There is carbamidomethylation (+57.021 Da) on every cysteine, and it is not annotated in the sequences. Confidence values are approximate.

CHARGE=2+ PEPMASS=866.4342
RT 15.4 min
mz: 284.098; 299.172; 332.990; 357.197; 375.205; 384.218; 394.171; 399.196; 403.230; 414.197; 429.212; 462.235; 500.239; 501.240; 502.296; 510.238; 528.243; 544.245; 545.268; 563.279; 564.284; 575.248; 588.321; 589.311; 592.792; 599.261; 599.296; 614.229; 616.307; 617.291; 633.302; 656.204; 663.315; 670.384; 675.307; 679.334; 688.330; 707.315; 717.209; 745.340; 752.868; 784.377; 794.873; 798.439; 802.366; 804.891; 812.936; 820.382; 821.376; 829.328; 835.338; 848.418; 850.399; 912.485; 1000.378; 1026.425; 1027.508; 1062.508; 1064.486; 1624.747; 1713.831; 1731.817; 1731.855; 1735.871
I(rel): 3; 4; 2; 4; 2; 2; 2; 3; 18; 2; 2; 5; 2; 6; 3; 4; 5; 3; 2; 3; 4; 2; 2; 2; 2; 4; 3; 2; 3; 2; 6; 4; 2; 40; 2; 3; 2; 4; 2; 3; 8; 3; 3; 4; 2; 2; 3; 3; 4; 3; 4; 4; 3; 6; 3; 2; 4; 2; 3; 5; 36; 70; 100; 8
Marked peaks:
| m/z | ion |
|---|---|
| 403.230 | y3+ +DIR |
| 502.296 | y4+ +V |
| 670.384 | y6+ +PA |
| 798.439 | y7+ +Q |
| 912.485 | y8+ +N |
| 1027.508 | y9+ +D |
| 679.334 | y13++ |
| 752.868 | y14++ +F |
| 375.205 | b3+ +QVF |
| 462.235 | b4+ +S |
| 563.279 | b5+ +T |
| 820.382 | b8+ +AAD |
| 357.197 | b3-H2O+ |
| 545.268 | b5-H2O+ |
| 616.307 | b6-H2O+ |
| 617.291 | b6-NH3+ |
| 688.330 | b7-NH3+ |
| 802.366 | b8-H2O+ |
| 1731.855 | precursor+ |
Peptide call: QVFSTAADNQPAVDIR
Confidence: 99%
Other candidates: -
Molecular formula: C74H118N22O26; Error: -2.8 ppm; Bond coverage: 10 of 15; Cleavage: one end was not made by the enzyme; Order taken from the database: Q1-V2, P11-A12, D14-R16

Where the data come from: The sample comes from Akkermansia muciniphila ATCC BAA-835. Experimental condition: strain: ATCC BAA-835; treatment: monoculture; medium: BHI base medium; material: cell pellet; time: 24 h. Protease for the digest: trypsin. The spectra were recorded on timsTOF Pro.